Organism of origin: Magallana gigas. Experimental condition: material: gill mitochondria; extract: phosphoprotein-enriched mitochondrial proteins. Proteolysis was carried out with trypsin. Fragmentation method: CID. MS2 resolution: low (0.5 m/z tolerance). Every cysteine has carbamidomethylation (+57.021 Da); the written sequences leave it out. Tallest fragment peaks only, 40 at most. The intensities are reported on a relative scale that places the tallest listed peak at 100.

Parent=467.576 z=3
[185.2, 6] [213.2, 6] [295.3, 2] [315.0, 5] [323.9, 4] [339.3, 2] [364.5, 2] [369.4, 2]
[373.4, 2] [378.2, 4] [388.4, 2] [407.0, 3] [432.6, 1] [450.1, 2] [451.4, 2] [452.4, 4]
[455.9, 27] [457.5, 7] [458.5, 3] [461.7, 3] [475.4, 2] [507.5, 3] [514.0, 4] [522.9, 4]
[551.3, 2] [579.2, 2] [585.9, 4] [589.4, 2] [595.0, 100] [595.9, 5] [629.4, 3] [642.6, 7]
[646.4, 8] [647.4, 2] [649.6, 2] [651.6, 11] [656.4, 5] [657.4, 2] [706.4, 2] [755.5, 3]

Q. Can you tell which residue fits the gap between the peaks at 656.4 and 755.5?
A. The separation is 99.1, consistent with valine (V) at residue mass 99.1.

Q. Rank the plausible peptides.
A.
- ENILDAVGNSNVR: very high

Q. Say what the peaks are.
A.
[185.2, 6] [unassigned] [213.2, 6] [unassigned] [295.3, 2] [unassigned] [315.0, 5] [unassigned] [323.9, 4] [y6++] [339.3, 2] [b3-H2O+] [364.5, 2] [unassigned] [369.4, 2] [unassigned]
[373.4, 2] [y7++] [378.2, 4] [b7++] [388.4, 2] [unassigned] [407.0, 3] [b8++] [432.6, 1] [unassigned] [450.1, 2] [unassigned] [451.4, 2] [unassigned] [452.4, 4] [b4-H2O+]
[455.9, 27] [unassigned] [457.5, 7] [unassigned] [458.5, 3] [unassigned] [461.7, 3] [unassigned] [475.4, 2] [y4+] [507.5, 3] [unassigned] [514.0, 4] [unassigned] [522.9, 4] [y10++]
[551.3, 2] [unassigned] [579.2, 2] [unassigned] [585.9, 4] [unassigned] [589.4, 2] [y5+] [595.0, 100] [unassigned] [595.9, 5] [unassigned] [629.4, 3] [unassigned] [642.6, 7] [unassigned]
[646.4, 8] [y6+] [647.4, 2] [y6+ isotope] [649.6, 2] [unassigned] [651.6, 11] [unassigned] [656.4, 5] [b6+] [657.4, 2] [b6+ isotope] [706.4, 2] [unassigned] [755.5, 3] [b7+]

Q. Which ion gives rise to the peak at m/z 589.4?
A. For m/z 589.4, the assignment is y5+: the last 5 residues (NSNVR), charge 1+.